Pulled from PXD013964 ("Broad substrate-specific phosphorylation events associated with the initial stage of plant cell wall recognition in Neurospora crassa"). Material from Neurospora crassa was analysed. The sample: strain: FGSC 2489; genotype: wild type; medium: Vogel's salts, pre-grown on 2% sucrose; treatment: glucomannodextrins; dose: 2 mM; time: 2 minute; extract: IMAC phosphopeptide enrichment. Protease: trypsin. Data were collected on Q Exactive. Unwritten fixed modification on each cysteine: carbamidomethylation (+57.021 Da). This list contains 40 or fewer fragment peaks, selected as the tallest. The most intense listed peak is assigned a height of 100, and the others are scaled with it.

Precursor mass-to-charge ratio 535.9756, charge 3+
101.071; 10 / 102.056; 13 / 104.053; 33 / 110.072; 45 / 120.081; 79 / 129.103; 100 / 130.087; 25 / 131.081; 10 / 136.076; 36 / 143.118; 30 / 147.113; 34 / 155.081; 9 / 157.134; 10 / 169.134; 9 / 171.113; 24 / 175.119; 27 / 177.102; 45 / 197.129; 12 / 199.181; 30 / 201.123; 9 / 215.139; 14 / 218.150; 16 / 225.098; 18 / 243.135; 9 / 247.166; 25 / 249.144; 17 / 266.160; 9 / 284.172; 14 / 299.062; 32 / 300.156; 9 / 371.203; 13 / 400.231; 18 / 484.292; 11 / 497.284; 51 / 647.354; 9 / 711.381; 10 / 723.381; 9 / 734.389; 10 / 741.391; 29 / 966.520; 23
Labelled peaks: 175.119 [y1 +R]; 400.231 [y4 +GPA]; 497.284 [y5 +P]; 249.144 [y5^2+]; 966.520 [y10]; 171.113 [b2 +VA]; 300.156 [b3 +E]; 143.118 [a2]; 102.056 [immonium E]; 104.053 [immonium M]
Sequences that fit:
1) VAEIVKPVMAAPGPAR (fairly high, 90%)
Theoretical neutral mass: 1604.9072 Da | Explained intensity: 26% | Bonds covered: 6 of 15 | Protein: HMG box domain-containing protein (NCU03126, Q7SFW9) | Residues: 9-24 | Protein's organism: Neurospora crassa | Order not fixed by the main ion series: V1-A2, I4-K6, P7-A11, G13-A15